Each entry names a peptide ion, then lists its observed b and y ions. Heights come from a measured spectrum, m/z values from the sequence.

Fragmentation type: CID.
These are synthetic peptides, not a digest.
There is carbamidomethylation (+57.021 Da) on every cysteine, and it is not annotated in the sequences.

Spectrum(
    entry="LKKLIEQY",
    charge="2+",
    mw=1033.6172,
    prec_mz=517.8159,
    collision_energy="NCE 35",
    peakList=[(182.081, 64, "y1"), (242.186, 18, "b2"), (310.140, 15, "y2"), (363.250, 2, "b6^2+"), (370.281, 10, "b3"), (397.226, 2, "y6^2+"), (427.279, 100, "b7^2+"), (439.182, 10, "y3"), (461.274, 18, "y7^2+"), (483.365, 20, "b4"), (552.266, 5, "y4"), (596.449, 43, "b5"), (665.350, 8, "y5"), (725.492, 29, "b6"), (793.445, 64, "y6"), (853.551, 75, "b7"), (921.540, 3, "y7")]
)

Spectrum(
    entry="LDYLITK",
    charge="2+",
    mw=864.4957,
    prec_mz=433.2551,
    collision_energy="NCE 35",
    peakList=[(147.113, 4, "y1"), (229.118, 37, "b2"), (248.160, 8, "y2"), (319.200, 2, "y5^2+"), (361.245, 11, "y3"), (376.713, 2, "y6^2+"), (392.182, 6, "b3"), (474.329, 11, "y4"), (505.266, 5, "b4"), (618.350, 4, "b5"), (637.392, 100, "y5"), (719.397, 2, "b6"), (752.419, 29, "y6")]
)

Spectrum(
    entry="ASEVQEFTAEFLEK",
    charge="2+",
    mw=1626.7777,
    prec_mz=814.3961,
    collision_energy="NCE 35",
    peakList=[(276.155, 6, "y2"), (288.119, 8, "b3"), (387.187, 23, "b4"), (389.239, 16, "y3"), (515.246, 15, "b5"), (536.308, 47, "y4"), (621.306, 4, "y10^2+"), (644.289, 30, "b6"), (665.350, 38, "y5"), (670.840, 12, "y11^2+"), (735.362, 9, "y12^2+"), (736.388, 58, "y6"), (778.878, 3, "y13^2+"), (791.357, 32, "b7"), (837.435, 76, "y7"), (892.405, 22, "b8"), (963.442, 17, "b9"), (984.504, 100, "y8"), (1092.484, 29, "b10"), (1113.546, 91, "y9"), (1239.553, 16, "b11"), (1241.605, 88, "y10"), (1340.673, 18, "y11"), (1352.637, 16, "b12"), (1481.679, 18, "b13")]
)